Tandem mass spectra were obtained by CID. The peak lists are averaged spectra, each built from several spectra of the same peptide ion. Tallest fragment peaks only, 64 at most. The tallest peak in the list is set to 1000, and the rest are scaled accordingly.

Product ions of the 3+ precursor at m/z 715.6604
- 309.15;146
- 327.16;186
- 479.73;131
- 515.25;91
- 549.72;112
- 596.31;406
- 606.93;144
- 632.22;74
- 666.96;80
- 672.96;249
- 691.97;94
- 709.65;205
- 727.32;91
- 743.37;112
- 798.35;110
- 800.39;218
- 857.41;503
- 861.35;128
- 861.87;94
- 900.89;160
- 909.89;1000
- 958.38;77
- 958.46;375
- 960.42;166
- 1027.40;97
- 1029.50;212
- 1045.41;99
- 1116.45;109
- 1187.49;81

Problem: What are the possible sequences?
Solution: AGPTPSSEAC[Carbamidomethyl]SAATGGFPNHTK
Confidence in the match: 99%

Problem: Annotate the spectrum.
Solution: 909.89 is y18++, 857.41 is y8, 596.31 is y5, 958.46 is y9, 672.96 is y20+++, 800.39 is y7, 1029.50 is y10, 709.65 is parent-H2O+++, 327.16 is b4, 960.42 is y19++, 900.89 is y18-H2O++, 309.15 is b4-H2O, 479.73 is y9++, 743.37 is y6, 798.35 is b9, 1116.45 is b12, 1045.41 is b11, 1027.40 is b11-H2O, 691.97 is y21+++, 515.25 is y10++, 727.32 is b8, 1187.49 is b13, 958.38 is b10, 632.22 is PSSEAC[Carbamidomethyl] internal